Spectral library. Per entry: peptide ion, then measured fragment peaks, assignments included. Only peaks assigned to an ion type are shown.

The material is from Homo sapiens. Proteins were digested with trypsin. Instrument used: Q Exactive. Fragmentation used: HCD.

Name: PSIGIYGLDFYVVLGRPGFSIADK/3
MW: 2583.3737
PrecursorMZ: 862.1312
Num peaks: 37
185.092 100 b2
185.128 7 int. IA
185.165 10 int. VL-CO
187.072 10 int. AD
201.122 35 int. SI
213.161 9 int. VL
221.092 9 int. YG
229.118 12 int. LD
258.145 33 y5-H2O++
262.139 27 y2
270.181 8 a3
280.164 36 b3-H2O
284.197 7 int. IGI
286.140 25 int. GLD
298.177 19 b3
300.155 21 int. IAD
311.140 7 int. FY
327.204 7 a4
333.177 40 y3
337.189 9 b4-H2O
355.198 75 b4
433.205 6 int. GLDF
440.286 40 a5
468.282 19 b5
834.438 41 y8
834.965 12 y15++
892.475 10 y16++
977.526 25 y18++
1030.527 7 y10-NH3
1047.557 77 y10
1059.056 12 y19++
1160.637 55 y11
1259.708 55 y12
1358.773 50 y13
1521.859 35 y14
1668.904 10 y15
1783.930 26 y16
Conf.: 0.99